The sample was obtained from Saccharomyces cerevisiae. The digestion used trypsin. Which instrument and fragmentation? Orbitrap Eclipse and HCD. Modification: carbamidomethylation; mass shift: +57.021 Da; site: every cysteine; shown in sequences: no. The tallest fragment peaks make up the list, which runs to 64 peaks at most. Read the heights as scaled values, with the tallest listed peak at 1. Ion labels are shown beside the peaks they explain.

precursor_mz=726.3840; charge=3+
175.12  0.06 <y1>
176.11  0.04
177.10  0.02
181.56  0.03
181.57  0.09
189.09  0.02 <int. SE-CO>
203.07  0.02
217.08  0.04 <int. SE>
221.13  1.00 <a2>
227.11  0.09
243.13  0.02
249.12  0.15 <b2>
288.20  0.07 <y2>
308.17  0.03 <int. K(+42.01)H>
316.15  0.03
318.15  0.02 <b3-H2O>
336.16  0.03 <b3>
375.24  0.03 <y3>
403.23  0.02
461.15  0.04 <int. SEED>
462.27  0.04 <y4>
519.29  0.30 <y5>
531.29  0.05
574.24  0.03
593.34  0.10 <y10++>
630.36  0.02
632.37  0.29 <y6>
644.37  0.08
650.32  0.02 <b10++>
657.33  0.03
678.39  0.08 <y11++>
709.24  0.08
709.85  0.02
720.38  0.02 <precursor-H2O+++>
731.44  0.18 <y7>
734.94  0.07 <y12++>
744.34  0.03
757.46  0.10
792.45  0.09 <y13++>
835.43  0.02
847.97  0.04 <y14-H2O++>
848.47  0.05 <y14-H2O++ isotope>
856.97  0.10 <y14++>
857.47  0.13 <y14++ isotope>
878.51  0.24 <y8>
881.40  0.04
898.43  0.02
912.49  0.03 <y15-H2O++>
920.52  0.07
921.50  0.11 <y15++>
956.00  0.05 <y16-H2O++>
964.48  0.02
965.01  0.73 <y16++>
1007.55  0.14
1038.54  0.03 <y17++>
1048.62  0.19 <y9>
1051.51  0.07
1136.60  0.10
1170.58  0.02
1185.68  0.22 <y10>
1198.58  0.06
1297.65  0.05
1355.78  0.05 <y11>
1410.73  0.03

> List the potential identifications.
TFSEEDLK(+42.01)HK(+42.01)FVIGSSIR
How sure: 0.90
Could also be: none close

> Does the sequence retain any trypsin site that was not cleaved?
None were missed.